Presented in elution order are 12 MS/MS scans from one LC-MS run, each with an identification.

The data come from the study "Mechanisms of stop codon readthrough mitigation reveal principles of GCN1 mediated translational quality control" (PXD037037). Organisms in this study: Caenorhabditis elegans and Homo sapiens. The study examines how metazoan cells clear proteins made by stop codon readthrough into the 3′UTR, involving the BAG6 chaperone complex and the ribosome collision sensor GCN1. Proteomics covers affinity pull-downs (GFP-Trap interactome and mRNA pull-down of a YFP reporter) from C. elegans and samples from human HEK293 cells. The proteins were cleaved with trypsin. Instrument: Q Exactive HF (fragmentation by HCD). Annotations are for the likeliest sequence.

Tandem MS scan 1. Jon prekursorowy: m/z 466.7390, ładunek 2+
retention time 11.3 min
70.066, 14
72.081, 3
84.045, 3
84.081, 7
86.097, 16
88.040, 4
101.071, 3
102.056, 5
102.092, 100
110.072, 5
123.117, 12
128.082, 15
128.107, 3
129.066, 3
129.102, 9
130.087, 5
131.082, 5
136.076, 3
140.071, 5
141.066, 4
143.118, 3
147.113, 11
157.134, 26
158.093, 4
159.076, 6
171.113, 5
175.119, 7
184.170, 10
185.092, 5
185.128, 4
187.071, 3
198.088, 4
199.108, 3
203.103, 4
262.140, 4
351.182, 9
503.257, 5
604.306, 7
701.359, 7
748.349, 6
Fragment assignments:
84.045	imm. E-H2O
84.081	imm. K-NH3
86.097	imm. L/I
101.071	imm. Q
102.056	imm. E
129.102	y1-H2O
130.087	y1-NH3
147.113	y1
157.134	a2
185.128	b2
748.349	y6
Sequence: AINTQEEK (0.85)
Calculated monoisotopic mass: 931.4611 Da; Error: +2.5 ppm; Backbone bonds with an ion: 2 of 7; Order taken from the database: A1-I2, N3-E7

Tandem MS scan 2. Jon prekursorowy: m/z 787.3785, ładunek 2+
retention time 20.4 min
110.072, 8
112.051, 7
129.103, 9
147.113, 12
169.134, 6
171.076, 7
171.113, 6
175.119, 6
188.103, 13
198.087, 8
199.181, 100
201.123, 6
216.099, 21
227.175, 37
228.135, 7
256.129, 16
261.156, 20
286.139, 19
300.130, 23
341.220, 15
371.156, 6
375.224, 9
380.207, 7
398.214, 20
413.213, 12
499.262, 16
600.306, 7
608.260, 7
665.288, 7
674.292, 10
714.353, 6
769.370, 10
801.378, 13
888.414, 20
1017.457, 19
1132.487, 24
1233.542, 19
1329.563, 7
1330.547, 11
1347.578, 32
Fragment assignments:
110.072	imm. H
129.103	y1-H2O
147.113	y1
188.103	int(NT-CO)
198.087	int(NT-H2O)
199.181	a2
216.099	int(NT)
227.175	b2
228.135	int(IN)
261.156	y2
341.220	b3
398.214	y3
499.262	y4
600.306	y5
608.260	y11-H2O^2
665.288	y12-H2O^2
674.292	y12^2
714.353	y6
801.378	y7
888.414	y8
1017.457	y9
1132.487	y10
1233.542	y11
1329.563	y12-H2O
1330.547	y12-NH3
1347.578	y12
Sequence: LINTDESSNTTHNK (0.99)
Calculated monoisotopic mass: 1572.7380 Da; Error: +2.8 ppm; Backbone bonds with an ion: 12 of 13; Order taken from the database: none

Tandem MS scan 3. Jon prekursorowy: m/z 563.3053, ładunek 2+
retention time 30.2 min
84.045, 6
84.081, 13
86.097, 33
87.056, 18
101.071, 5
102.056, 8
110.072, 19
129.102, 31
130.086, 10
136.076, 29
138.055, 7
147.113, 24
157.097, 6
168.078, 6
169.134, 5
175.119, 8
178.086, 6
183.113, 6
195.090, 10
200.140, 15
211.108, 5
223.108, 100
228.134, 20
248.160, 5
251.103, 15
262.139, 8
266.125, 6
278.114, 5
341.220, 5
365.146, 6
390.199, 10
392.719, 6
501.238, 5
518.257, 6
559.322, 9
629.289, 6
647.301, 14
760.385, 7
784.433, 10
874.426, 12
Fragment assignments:
84.045	imm. Q-NH3
84.081	imm. K-NH3
86.097	imm. L/I
87.056	imm. N
101.071	imm. Q
129.102	y1-H2O
130.086	y1-NH3
147.113	y1
200.140	a2
211.108	b2-NH3
228.134	b2
392.719	y7^2
559.322	y5
784.433	y7
Sequence: INNPQNLNAK (0.90)
Calculated monoisotopic mass: 1124.5938 Da; Error: +2.0 ppm; Backbone bonds with an ion: 4 of 9; Order taken from the database: I1-N2, P4-Q5, N6-A9
Likely also present: SYNIEQNEK/2 at m/z 562.77, with b2 251.103, b3 365.146, y3 390.199, y4 518.257, y5 647.301, y6 760.385, y7 874.426

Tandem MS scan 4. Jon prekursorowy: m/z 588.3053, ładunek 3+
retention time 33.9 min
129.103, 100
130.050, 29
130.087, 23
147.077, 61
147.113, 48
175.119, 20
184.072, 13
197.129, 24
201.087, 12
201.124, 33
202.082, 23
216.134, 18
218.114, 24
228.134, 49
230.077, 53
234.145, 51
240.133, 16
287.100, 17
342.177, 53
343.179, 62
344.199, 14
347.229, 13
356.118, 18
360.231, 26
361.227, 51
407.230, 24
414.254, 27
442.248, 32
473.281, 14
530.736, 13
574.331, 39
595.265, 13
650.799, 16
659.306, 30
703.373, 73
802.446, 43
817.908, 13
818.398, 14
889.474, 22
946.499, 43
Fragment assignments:
129.103	y1-H2O
130.087	y1-NH3
147.113	y1
216.134	y2-H2O
234.145	y2
240.133	b2-H2O
347.229	y3
650.799	b11-NH3^2
659.306	b11^2
817.908	y14^2
Sequence: KEVLEHEHDAEVISK (0.90)
Calculated monoisotopic mass: 1761.8897 Da; Error: +2.5 ppm; Backbone bonds with an ion: 5 of 14; Order taken from the database: E2-E11
Likely also present: NDGSVETINAR/2 at m/z 588.29, with y1 175.119, b2 230.077, b3 287.100, y4 473.281, y5 574.331, y6 703.373, y7 802.446, y8 889.474, y9 946.499

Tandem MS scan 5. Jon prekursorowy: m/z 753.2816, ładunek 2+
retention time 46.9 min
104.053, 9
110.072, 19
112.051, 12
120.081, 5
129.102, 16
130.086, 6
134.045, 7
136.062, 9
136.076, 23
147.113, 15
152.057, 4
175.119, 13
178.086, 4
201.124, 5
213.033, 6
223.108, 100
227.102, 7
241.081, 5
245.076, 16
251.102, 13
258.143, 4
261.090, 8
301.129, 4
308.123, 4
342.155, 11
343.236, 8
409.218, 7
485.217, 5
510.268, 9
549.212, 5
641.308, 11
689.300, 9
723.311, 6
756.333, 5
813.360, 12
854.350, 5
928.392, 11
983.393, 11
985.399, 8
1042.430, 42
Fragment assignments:
104.053	imm. M
110.072	imm. H
134.045	y1
245.076	y2-H2O
549.212	b9-NH3^2
723.311	b6
854.350	b7
983.393	b8
Sequence: HQVDENMEMEED (0.90)
Calculated monoisotopic mass: 1504.5446 Da; Error: +2.7 ppm; Backbone bonds with an ion: 4 of 11; Order taken from the database: H1-N6, M9-E11

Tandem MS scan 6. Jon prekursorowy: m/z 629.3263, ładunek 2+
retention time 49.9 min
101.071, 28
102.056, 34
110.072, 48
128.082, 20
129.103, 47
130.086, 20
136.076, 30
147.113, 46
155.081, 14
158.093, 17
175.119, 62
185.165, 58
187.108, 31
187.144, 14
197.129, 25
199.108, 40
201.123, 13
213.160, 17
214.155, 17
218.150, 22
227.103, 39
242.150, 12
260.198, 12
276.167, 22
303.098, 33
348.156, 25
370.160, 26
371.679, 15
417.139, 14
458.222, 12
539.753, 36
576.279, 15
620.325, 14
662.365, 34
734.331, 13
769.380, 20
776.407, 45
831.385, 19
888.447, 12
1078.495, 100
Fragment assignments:
101.071	a1
102.056	imm. E
129.103	y1-H2O
130.086	y1-NH3
147.113	y1
201.123	y2-NH3
214.155	a2
218.150	y2
242.150	b2
620.325	prec-H2O^2
888.447	y8
Sequence: QLQNEADQLAK (0.90)
Calculated monoisotopic mass: 1256.6361 Da; Error: +1.6 ppm; Backbone bonds with an ion: 4 of 10; Order taken from the database: Q1-L2, N4-L9

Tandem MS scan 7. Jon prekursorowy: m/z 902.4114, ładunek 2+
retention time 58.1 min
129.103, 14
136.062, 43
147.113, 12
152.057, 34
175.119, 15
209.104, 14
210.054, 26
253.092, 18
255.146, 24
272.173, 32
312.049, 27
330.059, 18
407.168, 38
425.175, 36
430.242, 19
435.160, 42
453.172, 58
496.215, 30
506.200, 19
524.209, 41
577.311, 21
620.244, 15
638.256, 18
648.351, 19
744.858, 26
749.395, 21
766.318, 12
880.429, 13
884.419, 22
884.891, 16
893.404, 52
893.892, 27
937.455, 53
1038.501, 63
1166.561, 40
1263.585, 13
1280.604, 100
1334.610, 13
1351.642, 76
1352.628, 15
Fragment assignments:
175.119	y1
209.104	int(HA)
253.092	int(DH)
255.146	y2-NH3
272.173	y2
425.175	b8-H2O^2
430.242	y4
435.160	b4-H2O
453.172	b4
496.215	a5
506.200	b5-H2O
524.209	b5
577.311	y5
620.244	b6-H2O
638.256	b6
648.351	y6
744.858	y14^2
749.395	y7
766.318	b7
880.429	y8
893.404	prec-H2O^2
893.892	prec-NH3^2
937.455	y9
1038.501	y10
1166.561	y11
1263.585	y12-NH3
1280.604	y12
1334.610	y13-NH3
1351.642	y13
Sequence: EADHANQTGMTAFGTPR (0.99)
Calculated monoisotopic mass: 1802.8006 Da; Error: +4.2 ppm; Backbone bonds with an ion: 13 of 16; Order taken from the database: E1-D3, G14-T15

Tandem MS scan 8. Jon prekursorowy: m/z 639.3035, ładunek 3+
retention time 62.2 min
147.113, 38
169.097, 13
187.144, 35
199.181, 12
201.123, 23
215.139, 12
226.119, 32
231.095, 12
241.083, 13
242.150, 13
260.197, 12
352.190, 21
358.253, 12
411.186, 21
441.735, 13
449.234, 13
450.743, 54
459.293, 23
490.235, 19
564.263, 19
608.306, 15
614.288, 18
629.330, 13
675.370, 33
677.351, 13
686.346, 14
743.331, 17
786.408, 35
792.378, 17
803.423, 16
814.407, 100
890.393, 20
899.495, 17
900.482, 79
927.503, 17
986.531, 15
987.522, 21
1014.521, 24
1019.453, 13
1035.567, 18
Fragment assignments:
147.113	y1
199.181	a2
449.234	y4
564.263	y5
608.306	b5
677.351	y6
792.378	y7
Sequence: LLDHEVGGDSTDLDSSQK (0.90)
Calculated monoisotopic mass: 1914.8807 Da; Error: +4.2 ppm; Backbone bonds with an ion: 6 of 17; Order taken from the database: L1-E5, V6-T11, S15-Q17
Likely also present: TIREEGQISPQTDAQLK/3 at m/z 638.67, with b2 215.139, y2 260.197, y4 459.293, b5 629.330, y6 675.370, b6 686.346, y7 803.423, b7 814.407, y8 900.482, b9 1014.521

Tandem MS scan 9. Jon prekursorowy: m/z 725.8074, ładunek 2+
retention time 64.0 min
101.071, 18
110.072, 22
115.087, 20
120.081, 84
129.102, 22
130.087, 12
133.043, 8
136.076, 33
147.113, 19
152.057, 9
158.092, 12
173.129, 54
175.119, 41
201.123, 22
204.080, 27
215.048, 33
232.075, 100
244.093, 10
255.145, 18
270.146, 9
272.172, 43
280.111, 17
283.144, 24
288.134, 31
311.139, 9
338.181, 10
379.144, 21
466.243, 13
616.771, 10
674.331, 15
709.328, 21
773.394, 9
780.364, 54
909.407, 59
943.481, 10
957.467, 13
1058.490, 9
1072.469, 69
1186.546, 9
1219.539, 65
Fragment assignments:
101.071	imm. Q
120.081	imm. F
133.043	imm. C(cam)
136.076	imm. Y
158.092	y1-NH3
175.119	y1
204.080	a2
232.075	b2
244.093	int(NE)
283.144	int(FY-CO)
311.139	int(FY)
338.181	y2
379.144	b3
466.243	y3
709.328	y5
780.364	y6
909.407	y7
1072.469	y8
1219.539	y9
Sequence: AC[Carbamidomethyl]FYEANEQYR (0.99)
Calculated monoisotopic mass: 1449.5983 Da; Error: +1.3 ppm; Backbone bonds with an ion: 8 of 10; Order taken from the database: A1-C2, N7-E8

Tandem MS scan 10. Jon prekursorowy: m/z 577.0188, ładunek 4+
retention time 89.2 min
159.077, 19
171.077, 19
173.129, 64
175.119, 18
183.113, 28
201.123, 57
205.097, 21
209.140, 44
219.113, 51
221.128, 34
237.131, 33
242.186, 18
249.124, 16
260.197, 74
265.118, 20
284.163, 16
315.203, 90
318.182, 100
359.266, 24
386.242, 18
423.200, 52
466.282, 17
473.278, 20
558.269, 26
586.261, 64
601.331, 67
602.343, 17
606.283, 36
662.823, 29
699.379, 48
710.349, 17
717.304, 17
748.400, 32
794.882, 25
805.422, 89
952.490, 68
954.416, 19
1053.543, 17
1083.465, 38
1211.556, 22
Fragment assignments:
209.140	a2
237.131	b2
423.200	b4
466.282	y3
558.269	a5
586.261	b5
606.283	y9^2
662.823	y10^2
710.349	y5
717.304	b6
794.882	y12^2
954.416	y7
1083.465	y8
1211.556	y9
Sequence: HVADYMTYLKEEDEDRYK (0.99)
Calculated monoisotopic mass: 2304.0369 Da; Error: +4.0 ppm; Backbone bonds with an ion: 10 of 17; Order taken from the database: H1-V2, A3-D4, T7-Y8, E12-D13, E14-D15, R16-K18
Likely also present: VTFGFGASAPAK/2 at m/z 576.81, with b2 201.123, y3 315.203, y4 386.242, y7 601.331, y8 748.400, y9 805.422, y10 952.490, y11 1053.543

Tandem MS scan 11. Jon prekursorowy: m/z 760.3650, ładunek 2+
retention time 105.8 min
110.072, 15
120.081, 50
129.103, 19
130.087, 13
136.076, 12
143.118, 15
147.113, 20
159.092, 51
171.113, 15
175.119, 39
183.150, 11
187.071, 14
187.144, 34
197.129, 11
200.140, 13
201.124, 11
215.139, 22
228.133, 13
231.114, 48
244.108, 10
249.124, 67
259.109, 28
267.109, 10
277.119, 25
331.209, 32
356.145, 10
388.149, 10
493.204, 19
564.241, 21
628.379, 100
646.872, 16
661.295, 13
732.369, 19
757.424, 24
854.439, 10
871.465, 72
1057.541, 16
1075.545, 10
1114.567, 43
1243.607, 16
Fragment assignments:
120.081	imm. F
159.092	imm. W
175.119	y1
187.071	int(EG)
201.124	int(TV)
244.108	int(GW)
249.124	a2
259.109	b2-H2O
277.119	b2
331.209	y3
388.149	b3-H2O
628.379	y6
757.424	y7
854.439	y8-NH3
871.465	y8
1057.541	y9
1114.567	y10
1243.607	y11
Sequence: EFEGWNEPTVGVR (0.99)
Calculated monoisotopic mass: 1518.7103 Da; Error: +3.4 ppm; Backbone bonds with an ion: 8 of 12; Order taken from the database: E1-F2, P8-V10, G11-V12

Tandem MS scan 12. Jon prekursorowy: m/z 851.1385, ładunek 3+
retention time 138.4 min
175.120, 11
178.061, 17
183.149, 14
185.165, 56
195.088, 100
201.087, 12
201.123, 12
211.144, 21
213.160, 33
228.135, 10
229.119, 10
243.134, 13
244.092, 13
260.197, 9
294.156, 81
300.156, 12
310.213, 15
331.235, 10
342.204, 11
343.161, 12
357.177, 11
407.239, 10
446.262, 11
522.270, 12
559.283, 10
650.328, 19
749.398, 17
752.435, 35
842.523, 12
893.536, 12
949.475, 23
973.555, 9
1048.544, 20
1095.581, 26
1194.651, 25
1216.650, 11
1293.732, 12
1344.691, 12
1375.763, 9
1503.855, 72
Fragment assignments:
183.149	int(PL-CO)
185.165	int(VI-CO)
195.088	b2
201.087	int(AE)
201.123	int(ID-CO)
211.144	int(PL)
213.160	int(VI)
228.135	int(QV)
229.119	int(ID)
244.092	int(DQ)
294.156	b3
300.156	int(VAE)
310.213	int(VPL)
343.161	int(DQV)
357.177	int(IDQ)
407.239	b4
522.270	b5
650.328	b6
749.398	b7
752.435	y13^2
949.475	b9
1048.544	b10
1095.581	y9
1194.651	y10
1293.732	y11
1503.855	y13
Sequence: GHVIDQVAEVPLVVSDKVESFRK (0.99)
Calculated monoisotopic mass: 2550.3806 Da; Error: +5.1 ppm; Backbone bonds with an ion: 11 of 22; Order taken from the database: G1-H2, A8-E9, P11-L12, S15-K23